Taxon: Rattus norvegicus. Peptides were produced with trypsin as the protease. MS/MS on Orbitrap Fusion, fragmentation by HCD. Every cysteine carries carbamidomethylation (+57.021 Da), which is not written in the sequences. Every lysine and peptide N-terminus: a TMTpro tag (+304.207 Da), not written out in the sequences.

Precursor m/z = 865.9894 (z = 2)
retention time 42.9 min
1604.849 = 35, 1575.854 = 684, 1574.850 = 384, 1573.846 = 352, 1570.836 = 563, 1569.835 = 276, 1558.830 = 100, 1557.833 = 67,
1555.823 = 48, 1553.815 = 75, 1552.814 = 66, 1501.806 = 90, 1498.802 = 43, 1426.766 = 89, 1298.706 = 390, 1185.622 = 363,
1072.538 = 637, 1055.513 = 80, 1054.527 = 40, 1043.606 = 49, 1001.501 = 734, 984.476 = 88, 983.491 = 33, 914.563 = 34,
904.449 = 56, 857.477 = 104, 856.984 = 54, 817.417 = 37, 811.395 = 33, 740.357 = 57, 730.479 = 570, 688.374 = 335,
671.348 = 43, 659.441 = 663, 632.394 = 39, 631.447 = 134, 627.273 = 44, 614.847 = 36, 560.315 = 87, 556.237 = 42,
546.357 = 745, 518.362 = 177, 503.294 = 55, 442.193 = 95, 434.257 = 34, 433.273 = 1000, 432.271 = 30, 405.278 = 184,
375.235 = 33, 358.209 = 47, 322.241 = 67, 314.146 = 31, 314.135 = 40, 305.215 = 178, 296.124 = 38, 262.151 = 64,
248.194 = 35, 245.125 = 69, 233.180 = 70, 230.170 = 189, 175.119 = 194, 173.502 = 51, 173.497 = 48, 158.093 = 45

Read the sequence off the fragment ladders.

In neutral form, the 2+ precursor at m/z 865.9894 has a mass of 1729.964 Da.

y series, read from the C-terminus, beginning at water plus a proton (19.018):
y1 175.119: +156.101 = R
y2 262.151: +87.032 = S
y3 375.235: +113.084 = L/I
y 503.294: +128.059 = tentatively Q, or A + G, order unknown
y 560.315: +57.021 = G
y 688.374: +128.059 = Q
y 817.417: +129.043 = E
y 904.449: +87.032 = S
y 1001.501: +97.052 = P
y 1072.538: +71.037 = A
y 1185.622: +113.084 = L/I
y 1298.706: +113.084 = L/I
From the last y ion to the whole peptide (MH+): 432.27 = Q with the terminal +304.21

b ladder as read from the N-terminus, with a proton (1.007) as the base:
b1 433.273: +432.266 = Q with the terminal +304.21
b2 546.357: +113.084 = L/I
b3 659.441: +113.084 = L/I
b4 730.479: +71.038 = A
b6 914.563: +184.084 = tentatively P + S, order unknown
b7 1043.606: +129.043 = E

Together the steps give QLLAPSEQG[128.059 Da]LSR, with each open stretch written as its mass. L stands for leucine or isoleucine, which have the same mass.

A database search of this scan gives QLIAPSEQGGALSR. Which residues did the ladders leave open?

Gap 128.059 -> GA (128.059)
Peptide mass: 1729.965 Da (calculated).

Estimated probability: 0.99
Marked peaks:
ion	m/z
y1-NH3+	158.093
y1+	175.119
y2-NH3+	245.125
y2+	262.151
internal PSE-H2O	296.124
tag ion	305.215
internal PSE	314.135
internal QGGA	314.146
y3-NH3+	358.209
y3+	375.235
a1+	405.278
b1+	433.273
internal PSEQ	442.193
y5+	503.294
a2+	518.362
b2+	546.357
internal PSEQGG	556.237
y6+	560.315
a3+	631.447
b3+	659.441
y7-NH3+	671.348
y7+	688.374
b4+	730.479
y8+	817.417
p-H2O++	856.984
p-NH3++	857.477
y9+	904.449
b6+	914.563
y10-H2O+	983.491
y10-NH3+	984.476
y10+	1001.501
b7+	1043.606
y11-H2O+	1054.527
y11-NH3+	1055.513
y11+	1072.538
y12+	1185.622
y13+	1298.706